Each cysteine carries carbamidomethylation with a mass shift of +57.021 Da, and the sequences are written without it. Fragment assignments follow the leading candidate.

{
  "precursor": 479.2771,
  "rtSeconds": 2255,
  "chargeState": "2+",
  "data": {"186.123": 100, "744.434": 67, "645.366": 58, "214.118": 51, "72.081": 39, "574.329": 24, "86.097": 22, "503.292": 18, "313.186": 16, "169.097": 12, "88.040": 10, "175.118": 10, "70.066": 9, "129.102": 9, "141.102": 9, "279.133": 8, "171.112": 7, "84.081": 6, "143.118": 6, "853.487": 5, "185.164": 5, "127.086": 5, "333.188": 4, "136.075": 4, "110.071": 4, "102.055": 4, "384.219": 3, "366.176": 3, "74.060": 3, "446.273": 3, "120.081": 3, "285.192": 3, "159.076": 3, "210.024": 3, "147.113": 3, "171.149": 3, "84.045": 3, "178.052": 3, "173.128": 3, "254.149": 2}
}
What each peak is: 175.118 y1 +R, 333.188 y3 +AS, 446.273 y4 +L, 503.292 y5 +G, 574.329 y6 +A, 645.366 y7 +A, 744.434 y8 +V, 214.118 b2 +NV, 313.186 b3 +V, 384.219 b4 +A, 186.123 a2, 285.192 a3, 143.118 int(VA-CO), 159.076 int(AS), 171.112 int(VA), 72.081 immonium V, 86.097 immonium L/I
Proposed peptides:
#1 NVVAAGLASR - 99%
Elemental formula: C40H72N14O13 | Precursor mass error: -0.7 ppm | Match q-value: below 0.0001 | Protein: S-adenosylmethionine synthase (metK, A0A9R0NVA1) | Protein's organism: Amycolatopsis mediterranei

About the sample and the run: Species: Amycolatopsis mediterranei S699. The sample: material: cells. Protease for the digest: trypsin. These spectra were measured on Q Exactive.